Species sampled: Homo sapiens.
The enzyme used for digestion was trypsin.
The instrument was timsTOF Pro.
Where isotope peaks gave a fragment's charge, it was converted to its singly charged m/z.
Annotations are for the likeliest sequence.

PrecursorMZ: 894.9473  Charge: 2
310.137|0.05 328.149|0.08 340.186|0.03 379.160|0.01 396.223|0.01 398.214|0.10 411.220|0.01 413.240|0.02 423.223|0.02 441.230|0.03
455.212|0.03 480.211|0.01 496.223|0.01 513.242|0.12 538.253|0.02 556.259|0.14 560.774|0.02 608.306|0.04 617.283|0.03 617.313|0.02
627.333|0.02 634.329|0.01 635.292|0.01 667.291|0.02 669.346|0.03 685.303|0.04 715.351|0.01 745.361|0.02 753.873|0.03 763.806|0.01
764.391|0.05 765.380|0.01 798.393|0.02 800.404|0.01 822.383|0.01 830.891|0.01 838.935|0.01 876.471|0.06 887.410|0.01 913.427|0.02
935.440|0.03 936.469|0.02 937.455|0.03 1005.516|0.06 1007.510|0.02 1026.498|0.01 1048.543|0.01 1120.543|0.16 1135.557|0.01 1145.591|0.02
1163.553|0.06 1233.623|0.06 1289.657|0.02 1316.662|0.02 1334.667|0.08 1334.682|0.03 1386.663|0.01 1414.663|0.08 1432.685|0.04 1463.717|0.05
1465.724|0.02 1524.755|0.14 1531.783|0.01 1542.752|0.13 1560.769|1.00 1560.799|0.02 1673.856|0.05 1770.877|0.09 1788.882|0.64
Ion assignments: 398.214 y3 +HNK, 513.242 y4 +D, 876.471 y7 +LHL, 1005.516 y8 +E, 1120.543 y9 +N(deam), 560.774 y9^2, 1233.623 y10 +L, 617.313 y10^2, 1334.667 y11 +T, 1463.717 y12 +E, 1560.769 y13 +P, 1673.856 y14 +L, 455.212 b4, 556.259 b5 +T, 669.346 b6 +L, 913.427 b8 +N(deam)E, 1026.498 b9 +L, 1163.553 b10 +H, 496.223 y4-NH3, 608.306 y5-H2O, 1316.662 y11-H2O, 1542.752 y13-H2O, 538.253 b5-H2O, 1135.557 a10, 1788.882 parent, 310.137 internal PET-H2O, 328.149 internal PET, 340.186 internal LPE, 685.303 internal PETLN(deam)E
Best candidate: DLPETLN(deam)ELHLDHNK (strong, 90%)
Cleavages seen: 12 of 14 | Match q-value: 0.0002 | Source protein: Biglycan (BGN, P21810) | Residues: 226-240 | Order not fixed by the main ion series: H13-K15